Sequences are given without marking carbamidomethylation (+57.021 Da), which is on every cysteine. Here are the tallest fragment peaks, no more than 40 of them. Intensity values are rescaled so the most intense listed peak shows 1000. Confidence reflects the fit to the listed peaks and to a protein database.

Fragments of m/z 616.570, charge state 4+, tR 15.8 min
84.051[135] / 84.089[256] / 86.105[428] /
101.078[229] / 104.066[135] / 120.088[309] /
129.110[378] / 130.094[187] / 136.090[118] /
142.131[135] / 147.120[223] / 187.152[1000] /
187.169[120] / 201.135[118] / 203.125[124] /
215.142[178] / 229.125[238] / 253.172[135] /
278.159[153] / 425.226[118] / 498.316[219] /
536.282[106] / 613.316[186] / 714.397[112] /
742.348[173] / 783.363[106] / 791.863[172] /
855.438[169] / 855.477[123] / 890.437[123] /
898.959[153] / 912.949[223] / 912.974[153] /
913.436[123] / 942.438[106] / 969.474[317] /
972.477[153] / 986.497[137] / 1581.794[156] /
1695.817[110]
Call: TIDLLRDELNQAREEIEFMK (toss-up); or TIDILRDELNQAREEIEFMK (long shot)
Neutral mass: 2462.251 Da
Marked peaks for the first candidate:
m/z 187.152: a2
m/z 215.142: b2
m/z 278.159: y2
m/z 898.959: b15^2
m/z 890.437: b15-17^2
m/z 425.226: y3

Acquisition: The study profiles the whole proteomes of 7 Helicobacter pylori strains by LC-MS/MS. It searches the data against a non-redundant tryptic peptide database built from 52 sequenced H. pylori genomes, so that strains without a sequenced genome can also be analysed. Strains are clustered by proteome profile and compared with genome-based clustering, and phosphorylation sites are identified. The sample: organism: Helicobacter pylori. Protein cleavage by trypsin.